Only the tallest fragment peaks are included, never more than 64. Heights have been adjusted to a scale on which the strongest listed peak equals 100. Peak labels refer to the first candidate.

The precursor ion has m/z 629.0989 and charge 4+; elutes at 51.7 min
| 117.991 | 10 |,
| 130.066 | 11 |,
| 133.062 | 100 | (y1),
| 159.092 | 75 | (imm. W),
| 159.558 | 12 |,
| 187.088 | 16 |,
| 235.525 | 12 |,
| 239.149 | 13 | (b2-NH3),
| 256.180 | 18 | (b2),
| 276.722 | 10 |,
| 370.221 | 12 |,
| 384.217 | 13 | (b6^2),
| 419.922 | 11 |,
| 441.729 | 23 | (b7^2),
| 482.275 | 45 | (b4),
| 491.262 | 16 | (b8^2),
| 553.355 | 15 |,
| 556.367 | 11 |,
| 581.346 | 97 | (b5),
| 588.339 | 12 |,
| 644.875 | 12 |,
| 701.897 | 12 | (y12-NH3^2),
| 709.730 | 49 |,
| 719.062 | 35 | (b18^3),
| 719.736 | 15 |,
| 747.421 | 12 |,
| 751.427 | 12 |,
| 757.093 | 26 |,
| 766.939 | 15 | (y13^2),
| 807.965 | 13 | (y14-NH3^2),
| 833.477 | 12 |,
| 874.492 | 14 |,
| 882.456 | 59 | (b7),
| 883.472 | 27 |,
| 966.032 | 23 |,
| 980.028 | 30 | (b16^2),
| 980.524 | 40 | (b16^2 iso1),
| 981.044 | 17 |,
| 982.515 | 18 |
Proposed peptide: VRPEVWDVLEEVIKEHPVLLN - 90%
Modified residues: none
Theoretical neutral mass: 2512.3690 Da
Cleavages seen: 9 of 20
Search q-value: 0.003

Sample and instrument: The sample comes from Desulfofundulus sp. TPOSR. The study asks which enzymes a newly isolated thermophilic sulfate reducer uses to oxidise methanol, since its methyl transferase operon is incomplete. Cells were grown with sulfate and methanol, ethanol or lactate as electron donor, in medium with or without cobalt and vitamin B12, and whole-cell proteomes were compared by label-free quantification. Sample conditions: strain: TPOSR (DSM 110707); genome: GCF_011393055.1; material: cells; treatment: methanol (20 mM) as electron donor; time: mid-exponential phase. The digest was prepared with trypsin. The peptide ions were fragmented by HCD; the mass spectrometer was Orbitrap Exploris 480.